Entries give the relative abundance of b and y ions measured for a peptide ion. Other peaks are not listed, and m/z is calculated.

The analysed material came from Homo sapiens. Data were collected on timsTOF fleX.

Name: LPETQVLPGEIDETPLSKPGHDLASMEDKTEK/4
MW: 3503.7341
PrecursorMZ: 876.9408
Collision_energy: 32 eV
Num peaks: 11
441.2344 848 b4
569.2930 593 b5
668.3614 581 b6
779.3643 999 y14^2
781.4454 801 b7
991.9962 697 y18^2
1042.5200 685 y19^2
1064.5623 639 b10
1151.5613 290 y10
1177.6464 662 b11
1292.6732 105 b12

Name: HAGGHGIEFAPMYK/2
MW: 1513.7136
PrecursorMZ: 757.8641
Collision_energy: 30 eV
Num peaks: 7
310.1761 648 y2
538.2694 768 y4
759.3533 121 b8
906.4217 494 b9
977.4588 582 b10
1055.5231 714 y9
1306.6249 999 y12

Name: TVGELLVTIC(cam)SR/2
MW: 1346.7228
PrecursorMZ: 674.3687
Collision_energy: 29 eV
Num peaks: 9
500.2715 947 b5
535.2657 363 y4
613.3555 999 b6
636.3134 895 y5
712.4240 739 b7
735.3818 260 y6
848.4658 376 y7
961.5499 739 y8
1147.6140 649 y10